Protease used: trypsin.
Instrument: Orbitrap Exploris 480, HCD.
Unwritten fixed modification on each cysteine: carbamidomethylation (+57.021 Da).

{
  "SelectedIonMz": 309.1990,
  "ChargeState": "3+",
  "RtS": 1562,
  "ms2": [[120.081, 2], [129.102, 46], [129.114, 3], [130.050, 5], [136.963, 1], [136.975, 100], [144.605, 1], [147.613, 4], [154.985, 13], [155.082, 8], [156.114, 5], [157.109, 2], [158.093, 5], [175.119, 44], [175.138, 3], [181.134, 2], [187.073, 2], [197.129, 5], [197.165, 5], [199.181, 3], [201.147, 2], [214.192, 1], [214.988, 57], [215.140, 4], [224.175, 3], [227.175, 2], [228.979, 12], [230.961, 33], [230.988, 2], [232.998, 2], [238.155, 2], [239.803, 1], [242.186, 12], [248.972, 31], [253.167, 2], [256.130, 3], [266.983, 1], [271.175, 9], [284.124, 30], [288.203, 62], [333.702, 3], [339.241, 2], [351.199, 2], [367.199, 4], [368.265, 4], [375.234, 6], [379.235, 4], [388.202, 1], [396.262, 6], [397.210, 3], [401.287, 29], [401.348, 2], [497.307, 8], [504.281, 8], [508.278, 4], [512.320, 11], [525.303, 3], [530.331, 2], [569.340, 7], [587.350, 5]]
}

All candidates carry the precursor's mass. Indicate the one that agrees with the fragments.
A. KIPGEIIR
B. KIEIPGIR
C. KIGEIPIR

Pick A, KIPGEIIR. Matched b and y ion counts: 11 for A, 4 for B and 5 for C.

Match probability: 0.99
Fragment matches: imm R 129.114, y2++ 144.605, y1-H2O 157.109, y1-NH3 158.093, y1 175.119, y3++ 201.147, a2 214.192, b2-H2O 224.175, b2 242.186, y2-NH3 271.175, int PGE 284.124, y2 288.203, y6-H2O++ 333.702, b3 339.241, a4 368.265, b4-NH3 379.235, b4 396.262, int IPGE 397.210, y3 401.287, a5 497.307, b5-NH3 508.278, y4-H2O 512.320, b5 525.303, y4 530.331, y5-H2O 569.340, y5 587.350